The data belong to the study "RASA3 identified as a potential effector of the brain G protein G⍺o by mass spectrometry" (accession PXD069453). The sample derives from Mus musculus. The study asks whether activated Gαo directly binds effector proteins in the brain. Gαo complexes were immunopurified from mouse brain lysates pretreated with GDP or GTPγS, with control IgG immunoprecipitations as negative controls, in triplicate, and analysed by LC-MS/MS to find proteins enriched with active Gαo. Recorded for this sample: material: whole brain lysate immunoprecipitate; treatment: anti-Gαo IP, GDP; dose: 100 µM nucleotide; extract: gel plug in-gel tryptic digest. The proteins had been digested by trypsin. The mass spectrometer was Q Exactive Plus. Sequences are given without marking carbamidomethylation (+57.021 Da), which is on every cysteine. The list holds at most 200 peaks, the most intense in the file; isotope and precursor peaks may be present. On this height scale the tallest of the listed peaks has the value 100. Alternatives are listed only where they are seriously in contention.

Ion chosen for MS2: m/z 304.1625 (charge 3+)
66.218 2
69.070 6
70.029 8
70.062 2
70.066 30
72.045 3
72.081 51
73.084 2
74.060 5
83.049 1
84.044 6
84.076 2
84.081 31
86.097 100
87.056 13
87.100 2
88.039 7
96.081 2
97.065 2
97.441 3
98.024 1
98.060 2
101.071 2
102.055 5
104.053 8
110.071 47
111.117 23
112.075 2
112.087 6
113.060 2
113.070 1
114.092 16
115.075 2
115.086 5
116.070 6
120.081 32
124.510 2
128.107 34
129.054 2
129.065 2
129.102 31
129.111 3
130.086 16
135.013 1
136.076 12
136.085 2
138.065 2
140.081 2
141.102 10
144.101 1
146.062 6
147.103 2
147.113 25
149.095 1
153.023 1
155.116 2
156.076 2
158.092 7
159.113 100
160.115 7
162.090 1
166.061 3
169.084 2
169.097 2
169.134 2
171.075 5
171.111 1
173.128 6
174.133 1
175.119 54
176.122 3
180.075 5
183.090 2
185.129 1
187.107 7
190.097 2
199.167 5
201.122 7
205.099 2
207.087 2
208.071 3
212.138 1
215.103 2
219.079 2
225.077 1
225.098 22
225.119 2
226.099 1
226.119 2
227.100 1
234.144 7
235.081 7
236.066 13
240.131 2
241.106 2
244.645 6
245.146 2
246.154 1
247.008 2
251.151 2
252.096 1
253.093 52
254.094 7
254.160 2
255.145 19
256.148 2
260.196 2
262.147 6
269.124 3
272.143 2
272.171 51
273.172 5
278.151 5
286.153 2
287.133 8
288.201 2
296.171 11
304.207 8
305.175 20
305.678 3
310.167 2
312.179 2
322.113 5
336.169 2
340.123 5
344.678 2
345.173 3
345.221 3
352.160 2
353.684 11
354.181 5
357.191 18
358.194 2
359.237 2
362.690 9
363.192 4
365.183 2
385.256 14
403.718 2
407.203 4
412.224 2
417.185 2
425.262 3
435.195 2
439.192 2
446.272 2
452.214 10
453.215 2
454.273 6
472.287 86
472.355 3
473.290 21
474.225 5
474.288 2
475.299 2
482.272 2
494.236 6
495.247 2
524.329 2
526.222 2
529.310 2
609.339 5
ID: SVDHSIPR (99%)
Mods: none | Monoisotopic mass: 909.4668 Da | Cleavages seen: 7 of 7 | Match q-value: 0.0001 | Organism: Mus musculus | Neutral mass: 909.466 Da
Fragment assignments: {"175.119": "y1 +R", "272.171": "y2 +P", "385.256": "y3 +I", "472.287": "y4 +S", "609.339": "y5 +H", "362.690": "y6^2+ +D", "412.224": "y7^2+ +V", "187.107": "b2 +SV", "439.192": "b4 +DH", "526.222": "b5 +S", "158.092": "y1-17", "254.160": "y2-18", "255.145": "y2-17", "454.273": "y4-18", "296.171": "y5-18^2+", "353.684": "y6-18^2+", "169.097": "b2-18", "159.113": "a2", "173.128": "int. SI-28", "201.122": "int. SI", "207.087": "int. HS-18", "215.103": "int. VD", "225.098": "int. HS", "253.093": "int. DH", "322.113": "int. DHS-18", "340.123": "int. DHS", "352.160": "int. VDH", "70.066": "Imm-P", "72.081": "Imm-V", "86.097": "Imm-L/I", "88.039": "Imm-D", "110.071": "Imm-H", "112.087": "Imm-R-17", "73.084": "Imm-V isotope", "87.100": "Imm-L/I isotope", "160.115": "a2 isotope", "174.133": "int. SI-28 isotope", "176.122": "y1 isotope", "226.099": "int. HS isotope", "254.094": "int. DH isotope", "256.148": "y2-17 isotope", "273.172": "y2 isotope", "363.192": "y6^2+ isotope", "473.290": "y4 isotope"}